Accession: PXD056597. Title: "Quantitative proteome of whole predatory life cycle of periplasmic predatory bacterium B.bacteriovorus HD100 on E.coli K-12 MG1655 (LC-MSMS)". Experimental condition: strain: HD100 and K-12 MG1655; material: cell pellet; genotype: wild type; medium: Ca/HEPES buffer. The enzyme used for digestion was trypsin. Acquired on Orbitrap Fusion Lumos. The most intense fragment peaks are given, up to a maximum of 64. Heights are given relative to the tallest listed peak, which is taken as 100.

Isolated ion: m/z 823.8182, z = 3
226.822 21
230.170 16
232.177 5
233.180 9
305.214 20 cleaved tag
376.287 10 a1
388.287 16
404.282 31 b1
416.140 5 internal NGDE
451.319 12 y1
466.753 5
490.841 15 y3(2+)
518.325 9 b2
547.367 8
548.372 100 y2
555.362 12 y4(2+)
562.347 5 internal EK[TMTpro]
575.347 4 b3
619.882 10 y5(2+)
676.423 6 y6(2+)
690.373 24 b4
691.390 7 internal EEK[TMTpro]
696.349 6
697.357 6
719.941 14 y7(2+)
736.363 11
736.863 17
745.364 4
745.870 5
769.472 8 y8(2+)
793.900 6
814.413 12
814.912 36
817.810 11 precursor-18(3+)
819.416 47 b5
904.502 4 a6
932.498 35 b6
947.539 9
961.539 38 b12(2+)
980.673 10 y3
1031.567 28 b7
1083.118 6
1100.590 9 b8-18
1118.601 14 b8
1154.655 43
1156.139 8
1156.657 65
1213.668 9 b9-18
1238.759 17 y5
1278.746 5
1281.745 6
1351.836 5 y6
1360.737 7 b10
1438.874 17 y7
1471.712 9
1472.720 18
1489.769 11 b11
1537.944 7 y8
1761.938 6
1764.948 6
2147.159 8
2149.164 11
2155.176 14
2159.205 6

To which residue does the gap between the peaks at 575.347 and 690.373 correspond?
Difference 115.026, in line with aspartate (D) (residue mass 115.027).

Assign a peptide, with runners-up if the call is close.
[TMTpro]-VNGDEIVSIEEK[TMTpro]PK[TMTpro]
Probability: 99%

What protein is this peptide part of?
Mannose-1-phosphate guanyltransferase (Bd1685, Q6MME9), residues 264 to 277.

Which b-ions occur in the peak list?
b1, b2, b3, b4, b5, b6, b7, b8, b10, b11 and b12.